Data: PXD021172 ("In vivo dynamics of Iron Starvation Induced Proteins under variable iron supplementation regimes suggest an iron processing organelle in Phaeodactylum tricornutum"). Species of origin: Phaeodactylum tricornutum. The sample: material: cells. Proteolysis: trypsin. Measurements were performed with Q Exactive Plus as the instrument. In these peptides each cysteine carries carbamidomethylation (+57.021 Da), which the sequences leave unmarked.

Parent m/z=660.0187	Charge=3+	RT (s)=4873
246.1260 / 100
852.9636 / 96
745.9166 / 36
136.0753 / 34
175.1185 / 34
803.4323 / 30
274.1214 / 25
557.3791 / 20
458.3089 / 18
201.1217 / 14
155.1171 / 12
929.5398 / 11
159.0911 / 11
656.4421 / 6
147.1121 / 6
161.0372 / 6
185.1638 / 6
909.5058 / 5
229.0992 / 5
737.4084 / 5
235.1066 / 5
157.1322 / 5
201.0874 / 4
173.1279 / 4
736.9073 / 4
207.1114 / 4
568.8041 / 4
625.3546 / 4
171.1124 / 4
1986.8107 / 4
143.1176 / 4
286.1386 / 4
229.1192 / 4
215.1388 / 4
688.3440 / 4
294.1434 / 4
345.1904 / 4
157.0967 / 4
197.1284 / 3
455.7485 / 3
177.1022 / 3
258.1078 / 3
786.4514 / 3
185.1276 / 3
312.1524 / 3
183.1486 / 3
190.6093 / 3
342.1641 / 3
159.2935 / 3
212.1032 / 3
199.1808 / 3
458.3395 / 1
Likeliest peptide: CIVDQLLGQGSEVVALVR, carrying a sodium ion in place of a proton (+21.982 Da) at an undetermined site
Estimated confidence: 0.90
Other possibilities: none found
Protein match: NAD(P)-binding domain-containing protein (PHATRDRAFT_26382, B7FVE3)
Residues: 58-75
Measured neutral mass: 1977.034 Da
Assignments: 246.13 -> a2, 852.96 -> y16++, 745.92 -> y14++, 175.12 -> y1, 803.43 -> y15++, 274.12 -> b2, 557.38 -> y5, 458.31 -> y4, 656.44 -> y6, 909.51 -> y17++, 737.41 -> y14-NH3++, 157.13 -> internal-AL-CO, 736.91 -> y14-H2O++, 568.80 -> y11++, 171.11 -> internal-LG, 143.12 -> internal-LG-CO, 185.13 -> internal-AL